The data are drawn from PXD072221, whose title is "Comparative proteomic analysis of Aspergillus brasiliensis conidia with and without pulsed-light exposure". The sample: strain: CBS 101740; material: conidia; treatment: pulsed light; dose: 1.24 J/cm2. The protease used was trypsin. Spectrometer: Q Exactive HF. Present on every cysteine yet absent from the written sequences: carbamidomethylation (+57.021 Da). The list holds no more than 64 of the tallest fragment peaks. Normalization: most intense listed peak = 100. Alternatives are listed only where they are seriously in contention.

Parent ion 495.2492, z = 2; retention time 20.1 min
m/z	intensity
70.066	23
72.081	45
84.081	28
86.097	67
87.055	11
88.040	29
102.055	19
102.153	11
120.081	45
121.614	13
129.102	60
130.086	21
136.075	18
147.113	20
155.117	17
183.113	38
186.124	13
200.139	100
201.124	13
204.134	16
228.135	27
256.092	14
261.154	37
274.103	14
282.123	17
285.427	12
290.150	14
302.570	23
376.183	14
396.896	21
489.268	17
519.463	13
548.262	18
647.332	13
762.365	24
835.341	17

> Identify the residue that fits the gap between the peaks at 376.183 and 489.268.
The two peaks differ by 113.085; this matches leucine or isoleucine (L/I), residue mass 113.084.

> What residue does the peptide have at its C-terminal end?
It is lysine (K).

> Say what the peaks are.
147.113 y1 +K, 261.154 y2 +N, 376.183 y3 +D, 489.268 y4 +I, 647.332 y6 +SA, 762.365 y7 +D, 228.135 b2 +NL, 129.102 y1-H2O, 130.086 y1-NH3, 87.055 a1, 200.139 a2, 256.092 int(DSA-H2O), 274.103 int(DSA), 84.081 immonium K-NH3, 86.097 immonium L/I, 88.040 immonium D

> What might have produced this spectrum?
1) NLDSAIDNK: very high, 99%

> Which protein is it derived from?
Polyadenylate-binding protein (ASPBRDRAFT_119992, A0A1L9UU64), residues 146 to 154.

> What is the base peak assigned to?
For m/z 200.139, the assignment is a2: the first 2 residues (NL), charge 1+, minus CO.

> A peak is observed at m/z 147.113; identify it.
Identity of m/z 147.113: y1 - the last residue (K), charge 1+.